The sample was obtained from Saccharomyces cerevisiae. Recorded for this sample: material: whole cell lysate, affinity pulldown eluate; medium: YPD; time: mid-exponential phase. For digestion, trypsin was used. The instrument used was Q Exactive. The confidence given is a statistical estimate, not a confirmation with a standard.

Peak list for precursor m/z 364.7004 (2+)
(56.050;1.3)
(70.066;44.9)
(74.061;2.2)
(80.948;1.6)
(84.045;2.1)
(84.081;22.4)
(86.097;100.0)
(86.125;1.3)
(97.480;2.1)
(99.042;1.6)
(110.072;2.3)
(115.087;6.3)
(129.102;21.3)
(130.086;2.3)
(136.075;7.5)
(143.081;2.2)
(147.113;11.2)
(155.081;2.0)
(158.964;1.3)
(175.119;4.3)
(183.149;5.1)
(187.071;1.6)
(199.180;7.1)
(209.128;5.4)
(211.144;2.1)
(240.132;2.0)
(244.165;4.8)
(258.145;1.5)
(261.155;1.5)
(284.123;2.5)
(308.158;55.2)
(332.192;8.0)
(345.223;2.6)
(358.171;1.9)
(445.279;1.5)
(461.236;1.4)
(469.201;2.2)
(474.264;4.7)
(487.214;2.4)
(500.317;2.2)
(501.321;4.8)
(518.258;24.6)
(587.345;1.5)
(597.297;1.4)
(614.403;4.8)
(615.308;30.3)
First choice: LPGEGQK (99%)
Mods: none
Monoisotopic mass: 727.3865 Da
Backbone bonds with an ion: 5 of 6
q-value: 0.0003
From protein: ADP-ribosylation factor guanine nucleotide-exchange factor SEC7 (SEC7, P11075)
Position in protein: 920-926
Organism: Saccharomyces cerevisiae
Neutral mass: 727.386 Da
Marked peaks: Imm-P 70.066, Imm-E-H2O 84.045, Imm-K-NH3 84.081, Imm-L/I 86.097, y1-H2O 129.102, y1-NH3 130.086, y1 147.113, PG internal 155.081, a2 183.149, GE internal 187.071, b2 211.144, y2-NH3 258.145, PGE internal 284.123, y6++ 308.158, y3 332.192, y4 461.236, PGEGQ internal 469.201, y5 518.258, y6-H2O 597.297, y6 615.308